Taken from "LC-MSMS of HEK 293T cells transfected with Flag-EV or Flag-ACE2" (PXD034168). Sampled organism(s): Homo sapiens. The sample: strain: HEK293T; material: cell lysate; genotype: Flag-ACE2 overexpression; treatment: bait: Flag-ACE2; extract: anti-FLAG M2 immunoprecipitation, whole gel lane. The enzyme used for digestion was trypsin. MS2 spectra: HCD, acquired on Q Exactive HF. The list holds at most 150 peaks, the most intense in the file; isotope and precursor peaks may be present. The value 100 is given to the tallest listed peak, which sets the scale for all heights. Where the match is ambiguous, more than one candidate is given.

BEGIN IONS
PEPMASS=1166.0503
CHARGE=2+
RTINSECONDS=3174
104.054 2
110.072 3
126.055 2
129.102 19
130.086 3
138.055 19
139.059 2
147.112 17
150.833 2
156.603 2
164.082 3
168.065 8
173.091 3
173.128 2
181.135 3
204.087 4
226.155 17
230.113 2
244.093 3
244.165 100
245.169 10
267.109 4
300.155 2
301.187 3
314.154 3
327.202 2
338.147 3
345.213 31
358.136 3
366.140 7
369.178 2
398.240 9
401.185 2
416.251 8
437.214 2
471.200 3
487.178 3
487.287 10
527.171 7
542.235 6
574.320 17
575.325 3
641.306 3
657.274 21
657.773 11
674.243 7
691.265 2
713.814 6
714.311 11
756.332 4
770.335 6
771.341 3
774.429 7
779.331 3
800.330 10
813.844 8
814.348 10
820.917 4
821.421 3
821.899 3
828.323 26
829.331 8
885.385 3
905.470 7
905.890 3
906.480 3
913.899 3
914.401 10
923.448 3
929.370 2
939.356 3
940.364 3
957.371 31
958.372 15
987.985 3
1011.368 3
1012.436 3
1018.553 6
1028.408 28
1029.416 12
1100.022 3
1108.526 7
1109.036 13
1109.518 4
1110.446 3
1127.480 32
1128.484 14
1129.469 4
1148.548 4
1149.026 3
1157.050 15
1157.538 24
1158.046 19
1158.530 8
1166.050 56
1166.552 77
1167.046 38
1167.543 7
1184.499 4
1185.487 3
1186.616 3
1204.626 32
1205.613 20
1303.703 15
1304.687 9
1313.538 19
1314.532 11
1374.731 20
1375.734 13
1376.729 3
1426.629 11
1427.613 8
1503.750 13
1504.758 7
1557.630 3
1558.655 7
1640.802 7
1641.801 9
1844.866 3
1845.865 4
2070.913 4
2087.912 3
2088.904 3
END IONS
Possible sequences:
- N[Deamidated]GANEGFHEAVGEIMSLSAATPK, fairly confident
Mods: deamidation on N1
Theoretical neutral mass: 2330.0849 Da
Bonds covered: 19 of 22
Protein match: Angiotensin-converting enzyme 2 (ACE2, Q9BYF1)
Taxon: Homo sapiens
Neutral mass: 2330.086 Da
Fragment annotation: 104.054 is imm(M), 110.072 is imm(H), 129.102 is y1-H2O, 130.086 is y1-NH3, 147.112 is y1, 173.091 is internal-AT, 226.155 is y2-H2O, 230.113 is internal-SAA, 244.093 is b3, 244.165 is y2, 245.169 is y2 isotope, 267.109 is internal-HE, 300.155 is internal-EAV, 327.202 is y3-H2O, 338.147 is internal-HEA, 345.213 is y3, 358.136 is b4, 398.240 is y4-H2O, 416.251 is y4, 437.214 is internal-HEAV, 471.200 is internal-EGFH, 487.178 is b5, 487.287 is y5, 527.171 is b6-NH3, 574.320 is y6, 575.325 is y6 isotope, 657.274 is b13^2, 657.773 is b13^2 isotope, 674.243 is b7-NH3, 691.265 is b7, 713.814 is b14^2, 770.335 is b15-H2O^2, 774.429 is y8, 779.331 is b15^2, 800.330 is a8, 813.844 is b16-H2O^2, 814.348 is b16-NH3^2, 820.917 is y16^2, 821.421 is y16^2 isotope, 828.323 is b8, 829.331 is b8 isotope, 905.470 is y9, 906.480 is y9 isotope, 913.899 is b18-H2O^2, 914.401 is b18-NH3^2, 929.370 is a9, 939.356 is b9-H2O, 940.364 is b9-H2O isotope, 957.371 is b9, 958.372 is b9 isotope, 1011.368 is b10-NH3, 1018.553 is y10, 1028.408 is b10, 1029.416 is b10 isotope, 1100.022 is y22-NH3^2, 1108.526 is y22^2, 1109.036 is y22^2 isotope, 1110.446 is b11-NH3, 1127.480 is b11, 1128.484 is b11 isotope, 1157.050 is p-H2O^2, 1157.538 is p-NH3^2, 1158.046 is p-NH3^2 isotope, 1166.050 is p^2, 1166.552 is p^2 isotope, 1167.046 is p^2 2nd isotope, 1167.543 is p^2 3rd isotope, 1184.499 is b12, 1186.616 is y12-H2O, 1204.626 is y12, 1303.703 is y13, 1313.538 is b13, 1314.532 is b13 isotope, 1374.731 is y14, 1375.734 is y14 isotope, 1376.729 is y14 2nd isotope, 1426.629 is b14, 1503.750 is y15, 1504.758 is y15 isotope, 2070.913 is b21-NH3, 2087.912 is b21, 2088.904 is b21 isotope